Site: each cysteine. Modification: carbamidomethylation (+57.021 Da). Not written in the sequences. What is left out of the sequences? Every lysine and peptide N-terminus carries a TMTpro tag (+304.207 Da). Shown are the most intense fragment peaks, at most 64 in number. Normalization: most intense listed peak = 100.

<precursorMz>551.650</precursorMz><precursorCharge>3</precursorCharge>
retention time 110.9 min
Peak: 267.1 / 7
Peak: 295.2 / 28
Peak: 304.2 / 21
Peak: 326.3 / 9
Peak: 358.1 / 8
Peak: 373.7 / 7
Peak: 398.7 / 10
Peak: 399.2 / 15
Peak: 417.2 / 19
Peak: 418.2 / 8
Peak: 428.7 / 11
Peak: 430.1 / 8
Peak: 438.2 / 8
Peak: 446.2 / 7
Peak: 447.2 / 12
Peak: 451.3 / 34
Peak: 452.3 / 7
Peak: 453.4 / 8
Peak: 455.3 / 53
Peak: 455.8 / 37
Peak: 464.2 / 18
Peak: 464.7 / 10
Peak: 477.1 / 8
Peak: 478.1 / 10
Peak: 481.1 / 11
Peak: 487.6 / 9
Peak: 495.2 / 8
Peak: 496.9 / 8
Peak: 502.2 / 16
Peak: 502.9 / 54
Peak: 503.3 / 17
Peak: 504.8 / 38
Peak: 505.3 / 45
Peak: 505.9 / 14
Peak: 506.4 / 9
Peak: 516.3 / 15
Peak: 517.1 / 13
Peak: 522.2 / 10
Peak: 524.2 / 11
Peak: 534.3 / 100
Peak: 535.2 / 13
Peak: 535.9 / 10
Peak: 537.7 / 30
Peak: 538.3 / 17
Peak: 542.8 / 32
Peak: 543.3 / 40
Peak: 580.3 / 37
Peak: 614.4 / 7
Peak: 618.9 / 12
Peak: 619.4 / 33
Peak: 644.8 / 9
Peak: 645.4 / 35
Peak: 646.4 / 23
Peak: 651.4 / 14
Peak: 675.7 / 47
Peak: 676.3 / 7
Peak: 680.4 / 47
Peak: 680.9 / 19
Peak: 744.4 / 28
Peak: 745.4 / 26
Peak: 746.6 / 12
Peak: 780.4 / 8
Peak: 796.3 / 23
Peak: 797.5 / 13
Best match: SAFWLVDLLER (0.90)
Modified residues: only the fixed ones
Theoretical neutral mass: 1651.9258 Da
Intensity explained: 20%
Bond coverage: 5 of 10
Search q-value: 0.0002
Taxon: Streptomyces formicae
Precursor neutral mass: 1651.928 Da
Residues the ladder does not order: S1-F3, W4-L5, D7-L8, E10-R11
Labelled peaks: 455.3 = b5 2+, 675.7 = b9 2+, 504.8 = b6 2+, 645.4 = y5, 744.4 = y6, 304.2 = y2, 417.2 = y3, 618.9 = b8 2+, 522.2 = y8 2+

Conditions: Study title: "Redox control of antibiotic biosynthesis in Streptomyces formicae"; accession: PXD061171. The biological source of the sample is Streptomyces formicae. Sample details: material: whole-cell biomass; medium: SFM agar; time: 5 days growth. Cleaved with trypsin. Instrument and fragmentation method: Orbitrap Eclipse, CID. Low-resolution MS/MS; allow 0.5 m/z on fragment masses.